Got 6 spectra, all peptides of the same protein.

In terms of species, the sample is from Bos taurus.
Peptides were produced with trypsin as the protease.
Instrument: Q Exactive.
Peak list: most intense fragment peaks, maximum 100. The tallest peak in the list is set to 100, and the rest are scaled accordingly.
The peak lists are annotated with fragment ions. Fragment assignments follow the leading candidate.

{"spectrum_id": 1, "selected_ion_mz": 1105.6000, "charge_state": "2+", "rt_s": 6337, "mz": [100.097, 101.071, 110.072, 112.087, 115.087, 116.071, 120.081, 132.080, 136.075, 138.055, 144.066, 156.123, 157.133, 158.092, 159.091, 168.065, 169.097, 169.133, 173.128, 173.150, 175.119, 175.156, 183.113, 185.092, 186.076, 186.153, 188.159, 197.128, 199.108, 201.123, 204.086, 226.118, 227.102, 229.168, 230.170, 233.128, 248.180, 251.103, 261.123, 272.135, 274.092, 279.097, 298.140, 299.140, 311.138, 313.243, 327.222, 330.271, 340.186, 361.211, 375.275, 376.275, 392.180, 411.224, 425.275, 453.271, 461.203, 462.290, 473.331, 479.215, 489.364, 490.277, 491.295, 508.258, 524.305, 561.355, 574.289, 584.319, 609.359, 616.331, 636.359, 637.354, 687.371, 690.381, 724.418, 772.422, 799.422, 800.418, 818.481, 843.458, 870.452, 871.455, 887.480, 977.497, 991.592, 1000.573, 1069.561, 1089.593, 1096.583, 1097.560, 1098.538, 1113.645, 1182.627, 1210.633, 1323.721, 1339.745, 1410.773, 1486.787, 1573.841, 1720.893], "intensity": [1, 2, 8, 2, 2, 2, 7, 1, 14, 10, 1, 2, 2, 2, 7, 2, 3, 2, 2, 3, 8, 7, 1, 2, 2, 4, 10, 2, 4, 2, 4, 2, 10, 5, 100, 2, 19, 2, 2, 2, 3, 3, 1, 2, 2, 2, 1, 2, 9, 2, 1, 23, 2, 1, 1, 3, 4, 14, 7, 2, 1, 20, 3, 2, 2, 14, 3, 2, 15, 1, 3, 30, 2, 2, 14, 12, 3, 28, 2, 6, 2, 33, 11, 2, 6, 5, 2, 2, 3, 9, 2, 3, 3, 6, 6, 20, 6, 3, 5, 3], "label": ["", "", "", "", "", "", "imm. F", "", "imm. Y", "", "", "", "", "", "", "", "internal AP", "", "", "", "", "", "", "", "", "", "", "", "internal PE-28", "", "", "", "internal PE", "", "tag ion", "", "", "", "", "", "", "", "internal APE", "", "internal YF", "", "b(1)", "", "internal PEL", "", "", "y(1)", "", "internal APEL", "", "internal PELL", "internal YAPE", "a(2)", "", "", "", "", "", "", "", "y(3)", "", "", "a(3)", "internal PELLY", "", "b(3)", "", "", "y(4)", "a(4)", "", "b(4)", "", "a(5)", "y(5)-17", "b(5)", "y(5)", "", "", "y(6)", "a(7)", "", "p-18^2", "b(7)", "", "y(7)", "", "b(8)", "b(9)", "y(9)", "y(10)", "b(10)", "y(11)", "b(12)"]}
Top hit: [+229.1629]-PYFYAPELLYYANK[+229.1629], 99%

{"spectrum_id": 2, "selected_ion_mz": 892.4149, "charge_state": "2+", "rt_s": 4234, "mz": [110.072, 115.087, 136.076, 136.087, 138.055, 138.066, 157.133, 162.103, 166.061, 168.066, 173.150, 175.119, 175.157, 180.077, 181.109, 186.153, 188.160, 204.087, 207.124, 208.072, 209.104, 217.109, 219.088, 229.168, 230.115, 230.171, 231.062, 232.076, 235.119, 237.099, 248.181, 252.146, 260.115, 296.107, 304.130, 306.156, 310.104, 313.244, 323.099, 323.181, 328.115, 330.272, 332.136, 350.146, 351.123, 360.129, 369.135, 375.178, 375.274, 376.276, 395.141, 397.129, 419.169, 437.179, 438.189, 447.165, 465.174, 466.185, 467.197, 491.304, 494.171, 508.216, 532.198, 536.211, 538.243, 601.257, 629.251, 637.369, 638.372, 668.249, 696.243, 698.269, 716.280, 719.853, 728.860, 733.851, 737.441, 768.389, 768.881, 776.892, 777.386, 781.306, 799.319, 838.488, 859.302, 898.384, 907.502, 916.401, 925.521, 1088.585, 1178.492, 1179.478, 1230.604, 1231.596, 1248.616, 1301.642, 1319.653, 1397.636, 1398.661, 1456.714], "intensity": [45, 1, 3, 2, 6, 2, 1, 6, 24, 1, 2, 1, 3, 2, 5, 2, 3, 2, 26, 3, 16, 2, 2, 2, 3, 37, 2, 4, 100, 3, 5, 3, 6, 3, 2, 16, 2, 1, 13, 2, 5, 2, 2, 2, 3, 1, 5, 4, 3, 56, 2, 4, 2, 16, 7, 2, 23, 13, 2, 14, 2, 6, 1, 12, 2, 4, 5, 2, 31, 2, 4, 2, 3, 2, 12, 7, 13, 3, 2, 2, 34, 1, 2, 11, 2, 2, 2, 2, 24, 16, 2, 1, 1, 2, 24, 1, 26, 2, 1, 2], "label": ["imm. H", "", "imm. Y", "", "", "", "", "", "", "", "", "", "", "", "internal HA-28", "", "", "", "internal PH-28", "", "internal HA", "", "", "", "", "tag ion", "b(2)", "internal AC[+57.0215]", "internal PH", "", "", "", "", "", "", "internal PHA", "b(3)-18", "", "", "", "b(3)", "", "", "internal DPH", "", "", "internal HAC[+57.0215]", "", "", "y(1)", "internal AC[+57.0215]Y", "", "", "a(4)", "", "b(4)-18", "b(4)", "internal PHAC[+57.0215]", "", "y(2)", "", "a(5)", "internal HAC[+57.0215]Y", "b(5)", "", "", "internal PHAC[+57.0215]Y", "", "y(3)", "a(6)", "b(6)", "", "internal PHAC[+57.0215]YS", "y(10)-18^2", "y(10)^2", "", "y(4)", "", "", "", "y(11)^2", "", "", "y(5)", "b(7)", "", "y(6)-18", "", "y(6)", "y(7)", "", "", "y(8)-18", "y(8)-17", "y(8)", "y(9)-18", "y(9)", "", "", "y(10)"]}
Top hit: DDPHAC[+57.0215]YSTVFDK[+229.1629], 99%

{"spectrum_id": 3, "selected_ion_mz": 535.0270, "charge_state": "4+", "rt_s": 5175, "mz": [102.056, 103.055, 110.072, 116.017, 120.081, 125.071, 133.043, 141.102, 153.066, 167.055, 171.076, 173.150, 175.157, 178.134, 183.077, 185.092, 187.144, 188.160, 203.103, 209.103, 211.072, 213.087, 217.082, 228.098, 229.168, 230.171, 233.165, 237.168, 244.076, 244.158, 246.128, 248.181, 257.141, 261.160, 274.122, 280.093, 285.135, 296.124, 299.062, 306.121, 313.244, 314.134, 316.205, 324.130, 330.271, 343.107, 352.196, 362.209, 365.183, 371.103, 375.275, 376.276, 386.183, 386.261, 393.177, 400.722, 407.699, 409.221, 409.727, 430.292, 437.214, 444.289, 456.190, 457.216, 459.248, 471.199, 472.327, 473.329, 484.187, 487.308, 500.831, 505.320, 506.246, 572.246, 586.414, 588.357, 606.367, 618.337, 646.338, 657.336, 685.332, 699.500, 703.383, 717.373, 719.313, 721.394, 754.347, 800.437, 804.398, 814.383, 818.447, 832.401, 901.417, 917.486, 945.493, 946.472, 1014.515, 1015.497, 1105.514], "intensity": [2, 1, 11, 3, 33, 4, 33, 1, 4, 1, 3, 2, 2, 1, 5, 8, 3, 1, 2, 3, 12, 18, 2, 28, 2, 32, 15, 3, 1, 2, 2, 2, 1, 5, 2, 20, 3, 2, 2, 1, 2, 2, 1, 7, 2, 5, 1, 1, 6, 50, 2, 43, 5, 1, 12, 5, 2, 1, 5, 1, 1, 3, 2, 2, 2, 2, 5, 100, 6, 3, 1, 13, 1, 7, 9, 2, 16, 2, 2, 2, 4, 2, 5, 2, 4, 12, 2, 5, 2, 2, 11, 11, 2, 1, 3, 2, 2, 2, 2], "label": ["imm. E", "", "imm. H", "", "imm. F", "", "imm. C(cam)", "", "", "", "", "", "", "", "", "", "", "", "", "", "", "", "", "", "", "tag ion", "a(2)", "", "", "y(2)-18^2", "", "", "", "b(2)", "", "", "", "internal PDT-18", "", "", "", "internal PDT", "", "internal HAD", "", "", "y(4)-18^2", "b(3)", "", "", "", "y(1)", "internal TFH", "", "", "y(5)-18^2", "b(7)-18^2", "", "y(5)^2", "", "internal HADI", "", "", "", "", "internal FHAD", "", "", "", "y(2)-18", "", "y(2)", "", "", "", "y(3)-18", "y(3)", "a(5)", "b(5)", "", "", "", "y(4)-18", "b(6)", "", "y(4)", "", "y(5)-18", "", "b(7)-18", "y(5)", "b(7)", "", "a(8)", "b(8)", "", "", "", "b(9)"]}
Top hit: LFTFHADIC[+57.0215]TLPDTEK[+229.1629], 99%

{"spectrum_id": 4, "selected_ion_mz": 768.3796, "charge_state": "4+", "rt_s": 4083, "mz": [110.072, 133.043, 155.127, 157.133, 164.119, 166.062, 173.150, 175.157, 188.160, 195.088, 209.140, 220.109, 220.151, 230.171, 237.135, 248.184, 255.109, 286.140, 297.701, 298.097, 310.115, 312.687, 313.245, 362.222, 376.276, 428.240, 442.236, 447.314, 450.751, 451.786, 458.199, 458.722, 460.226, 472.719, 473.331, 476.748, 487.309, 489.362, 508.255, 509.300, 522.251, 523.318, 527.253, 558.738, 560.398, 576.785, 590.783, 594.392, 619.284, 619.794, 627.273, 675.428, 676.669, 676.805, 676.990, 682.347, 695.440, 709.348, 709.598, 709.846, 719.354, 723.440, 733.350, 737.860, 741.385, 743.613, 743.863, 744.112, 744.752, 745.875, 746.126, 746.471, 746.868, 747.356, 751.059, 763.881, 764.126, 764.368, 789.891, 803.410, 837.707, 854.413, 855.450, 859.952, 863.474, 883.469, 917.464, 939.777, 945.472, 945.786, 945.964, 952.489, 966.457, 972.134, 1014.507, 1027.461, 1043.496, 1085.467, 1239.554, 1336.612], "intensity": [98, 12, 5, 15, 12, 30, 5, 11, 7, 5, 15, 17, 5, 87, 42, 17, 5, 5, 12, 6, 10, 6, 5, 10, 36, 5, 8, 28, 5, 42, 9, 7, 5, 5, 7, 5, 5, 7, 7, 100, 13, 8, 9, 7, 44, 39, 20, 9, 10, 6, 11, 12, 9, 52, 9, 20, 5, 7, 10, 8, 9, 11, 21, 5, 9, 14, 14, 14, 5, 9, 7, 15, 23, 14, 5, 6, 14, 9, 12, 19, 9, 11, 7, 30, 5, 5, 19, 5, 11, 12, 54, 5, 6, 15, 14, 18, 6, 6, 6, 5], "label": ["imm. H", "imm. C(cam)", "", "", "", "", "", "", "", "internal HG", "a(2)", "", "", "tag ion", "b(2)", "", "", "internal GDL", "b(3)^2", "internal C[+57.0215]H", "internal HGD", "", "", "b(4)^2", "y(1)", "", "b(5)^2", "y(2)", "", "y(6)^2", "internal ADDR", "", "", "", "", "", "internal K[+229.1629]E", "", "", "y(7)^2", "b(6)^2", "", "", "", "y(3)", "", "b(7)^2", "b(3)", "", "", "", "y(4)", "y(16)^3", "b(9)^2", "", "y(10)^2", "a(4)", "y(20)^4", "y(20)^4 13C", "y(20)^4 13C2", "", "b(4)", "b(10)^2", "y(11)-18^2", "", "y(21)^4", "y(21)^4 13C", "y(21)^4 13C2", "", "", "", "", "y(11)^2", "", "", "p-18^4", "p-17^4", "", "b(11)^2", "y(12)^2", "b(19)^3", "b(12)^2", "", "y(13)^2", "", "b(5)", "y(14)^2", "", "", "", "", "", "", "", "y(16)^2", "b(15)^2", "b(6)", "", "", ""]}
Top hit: VHK[+229.1629]EC[+57.0215]C[+57.0215]HGDLLEC[+57.0215]ADDRADLAK[+229.1629], 99%

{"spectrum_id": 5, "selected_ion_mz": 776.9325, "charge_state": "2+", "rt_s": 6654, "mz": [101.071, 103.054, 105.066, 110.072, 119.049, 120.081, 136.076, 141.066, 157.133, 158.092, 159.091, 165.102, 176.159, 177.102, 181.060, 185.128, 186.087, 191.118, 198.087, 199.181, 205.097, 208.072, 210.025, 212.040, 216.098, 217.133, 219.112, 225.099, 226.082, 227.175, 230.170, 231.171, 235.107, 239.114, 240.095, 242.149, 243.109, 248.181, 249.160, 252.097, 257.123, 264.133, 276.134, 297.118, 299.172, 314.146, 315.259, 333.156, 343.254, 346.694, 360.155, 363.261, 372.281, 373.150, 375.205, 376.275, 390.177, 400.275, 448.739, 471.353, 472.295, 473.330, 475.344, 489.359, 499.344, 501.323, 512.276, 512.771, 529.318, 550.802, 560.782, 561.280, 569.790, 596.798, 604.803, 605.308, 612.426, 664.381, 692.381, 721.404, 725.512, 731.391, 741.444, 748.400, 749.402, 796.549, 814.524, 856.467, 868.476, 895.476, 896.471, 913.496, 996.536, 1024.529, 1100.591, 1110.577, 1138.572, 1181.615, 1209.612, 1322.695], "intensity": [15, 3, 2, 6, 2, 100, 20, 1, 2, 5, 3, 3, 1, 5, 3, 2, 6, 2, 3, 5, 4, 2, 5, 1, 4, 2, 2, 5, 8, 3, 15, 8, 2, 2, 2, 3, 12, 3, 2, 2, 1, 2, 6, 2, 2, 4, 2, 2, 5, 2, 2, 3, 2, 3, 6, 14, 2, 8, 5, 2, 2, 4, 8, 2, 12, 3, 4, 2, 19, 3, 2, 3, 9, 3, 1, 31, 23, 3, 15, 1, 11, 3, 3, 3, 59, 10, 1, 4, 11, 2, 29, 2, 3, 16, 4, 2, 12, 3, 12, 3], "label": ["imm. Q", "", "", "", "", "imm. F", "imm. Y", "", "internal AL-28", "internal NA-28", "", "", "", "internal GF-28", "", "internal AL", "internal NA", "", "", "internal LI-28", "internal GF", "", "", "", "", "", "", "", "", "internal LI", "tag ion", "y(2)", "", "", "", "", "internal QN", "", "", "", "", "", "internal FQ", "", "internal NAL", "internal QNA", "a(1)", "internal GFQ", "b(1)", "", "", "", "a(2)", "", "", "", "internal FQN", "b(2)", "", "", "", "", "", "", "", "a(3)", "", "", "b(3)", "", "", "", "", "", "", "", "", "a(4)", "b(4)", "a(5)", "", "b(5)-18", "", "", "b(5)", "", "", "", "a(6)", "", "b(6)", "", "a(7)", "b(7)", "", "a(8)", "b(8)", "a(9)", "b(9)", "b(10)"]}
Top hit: [+229.1629]-LGEYGFQNALIV, 99%

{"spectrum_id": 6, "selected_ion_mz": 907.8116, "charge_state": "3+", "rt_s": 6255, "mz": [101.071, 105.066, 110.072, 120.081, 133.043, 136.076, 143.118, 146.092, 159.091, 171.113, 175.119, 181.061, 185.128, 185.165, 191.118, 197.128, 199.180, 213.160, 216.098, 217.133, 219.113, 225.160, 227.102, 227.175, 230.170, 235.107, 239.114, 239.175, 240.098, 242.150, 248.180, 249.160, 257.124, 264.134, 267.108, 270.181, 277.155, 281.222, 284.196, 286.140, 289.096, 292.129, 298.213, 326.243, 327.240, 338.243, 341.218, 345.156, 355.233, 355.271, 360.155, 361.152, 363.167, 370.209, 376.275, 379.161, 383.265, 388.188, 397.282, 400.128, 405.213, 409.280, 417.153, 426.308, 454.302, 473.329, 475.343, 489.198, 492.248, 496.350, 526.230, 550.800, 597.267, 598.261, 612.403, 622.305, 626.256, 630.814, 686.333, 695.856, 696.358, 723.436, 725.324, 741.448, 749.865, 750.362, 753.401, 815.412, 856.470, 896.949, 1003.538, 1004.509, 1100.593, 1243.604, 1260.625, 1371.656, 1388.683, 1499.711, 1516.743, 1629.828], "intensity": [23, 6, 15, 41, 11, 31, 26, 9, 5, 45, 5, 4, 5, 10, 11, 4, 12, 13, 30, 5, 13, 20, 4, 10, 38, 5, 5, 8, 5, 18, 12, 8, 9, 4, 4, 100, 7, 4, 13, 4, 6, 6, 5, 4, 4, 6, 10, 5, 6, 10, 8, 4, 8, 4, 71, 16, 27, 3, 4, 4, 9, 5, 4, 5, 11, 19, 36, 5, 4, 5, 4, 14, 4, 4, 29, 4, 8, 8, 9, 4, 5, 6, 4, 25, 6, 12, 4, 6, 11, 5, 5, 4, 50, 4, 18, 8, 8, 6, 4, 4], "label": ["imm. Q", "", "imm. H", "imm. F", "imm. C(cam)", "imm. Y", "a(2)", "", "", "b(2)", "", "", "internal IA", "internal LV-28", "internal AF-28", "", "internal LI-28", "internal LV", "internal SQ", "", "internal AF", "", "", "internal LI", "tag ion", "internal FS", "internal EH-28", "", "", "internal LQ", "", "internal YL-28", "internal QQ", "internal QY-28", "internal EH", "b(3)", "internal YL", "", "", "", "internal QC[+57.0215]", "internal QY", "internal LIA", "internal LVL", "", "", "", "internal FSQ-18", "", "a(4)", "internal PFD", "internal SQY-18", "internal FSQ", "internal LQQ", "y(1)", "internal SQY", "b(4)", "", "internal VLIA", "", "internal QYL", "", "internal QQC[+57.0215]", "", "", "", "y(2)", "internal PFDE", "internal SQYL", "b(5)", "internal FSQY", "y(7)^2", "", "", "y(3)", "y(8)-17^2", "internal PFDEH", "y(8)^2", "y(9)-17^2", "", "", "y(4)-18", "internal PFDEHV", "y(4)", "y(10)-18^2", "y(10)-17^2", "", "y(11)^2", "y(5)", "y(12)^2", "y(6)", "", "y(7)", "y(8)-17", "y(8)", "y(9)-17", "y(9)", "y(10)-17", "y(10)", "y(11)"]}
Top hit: GLVLIAFSQYLQQC[+57.0215]PFDEHVK[+229.1629], 99%

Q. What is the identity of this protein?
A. Albumin (ALB, P02769).

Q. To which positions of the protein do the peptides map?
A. GLVLIAFSQYLQQCPFDEHVK (45-65), PYFYAPELLYYANK (170-183), VHKECCHGDLLECADDRADLAK (264-285), DDPHACYSTVFDK (387-399), LGEYGFQNALIV (421-432), LFTFHADICTLPDTEK (529-544).

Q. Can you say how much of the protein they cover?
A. Coverage: 98 of 607 residues, 16%.